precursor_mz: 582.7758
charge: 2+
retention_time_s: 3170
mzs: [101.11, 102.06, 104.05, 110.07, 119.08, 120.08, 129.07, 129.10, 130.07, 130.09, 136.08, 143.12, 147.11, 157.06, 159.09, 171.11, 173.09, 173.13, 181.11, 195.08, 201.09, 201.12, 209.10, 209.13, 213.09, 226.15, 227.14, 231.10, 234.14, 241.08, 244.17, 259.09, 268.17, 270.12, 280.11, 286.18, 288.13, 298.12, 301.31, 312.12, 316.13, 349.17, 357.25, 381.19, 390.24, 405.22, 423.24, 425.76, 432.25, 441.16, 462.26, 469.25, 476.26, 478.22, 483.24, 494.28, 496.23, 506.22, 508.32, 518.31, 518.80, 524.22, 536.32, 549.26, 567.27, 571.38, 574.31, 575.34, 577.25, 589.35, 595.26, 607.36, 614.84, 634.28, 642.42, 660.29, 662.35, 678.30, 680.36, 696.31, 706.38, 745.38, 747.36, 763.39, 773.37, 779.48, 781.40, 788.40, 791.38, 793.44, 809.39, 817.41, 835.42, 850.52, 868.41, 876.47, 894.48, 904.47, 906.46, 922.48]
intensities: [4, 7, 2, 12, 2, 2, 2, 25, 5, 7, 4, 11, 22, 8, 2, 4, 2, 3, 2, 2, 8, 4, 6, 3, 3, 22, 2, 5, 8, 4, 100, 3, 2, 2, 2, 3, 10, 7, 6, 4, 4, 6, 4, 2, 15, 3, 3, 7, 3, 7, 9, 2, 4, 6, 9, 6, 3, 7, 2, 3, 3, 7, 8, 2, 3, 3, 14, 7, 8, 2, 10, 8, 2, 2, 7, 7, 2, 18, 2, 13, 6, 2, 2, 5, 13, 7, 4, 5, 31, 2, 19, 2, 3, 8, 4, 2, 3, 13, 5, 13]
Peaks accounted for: [(129.10, "y(1)-H2O"), (147.11, "y(1)"), (462.26, "y(4)"), (234.14, "y(2)"), (102.06, "a(1)"), (130.09, "y(1)-NH3"), (575.34, "y(5)"), (441.16, "b(4)-H2O"), (706.38, "y(6)"), (349.17, "y(3)"), (906.46, "y(8)"), (231.10, "a(2)"), (241.08, "b(2)-H2O"), (312.12, "b(3)-H2O"), (101.11, "immonium K"), (835.42, "y(7)"), (259.09, "b(2)"), (104.05, "immonium M"), (817.41, "y(7)-H2O")]
Ranked matches:
1) EEAEMILDSK, 90%
Elemental formula: C48H81N11O20S | Monoisotopic mass: 1163.5380 Da | Precursor mass error: -0.8 ppm | Matched intensity: 19% | Backbone bonds with an ion: 8 of 9 | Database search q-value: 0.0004 | Organism: Mus musculus | Residues whose order the peaks leave open: none
Likely also present: EWAHATIIPK/2 at m/z 583.32, with y(2) 244.17, b(2) 316.13, y(3) 357.25, b(4) 524.22, y(5) 571.38, b(5) 595.26, y(6) 642.42, b(6) 696.31, y(7) 779.48, b(7) 809.39, y(8) 850.52, b(8) 922.48

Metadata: Sample organism: Mus musculus. Conditions of this sample: strain: C57BL/10J; extract: SDS lysate, MED FASP LysC and trypsin digest. Protein cleavage by trypsin. Instrument used: Q Exactive HF. Fragmentation used: HCD.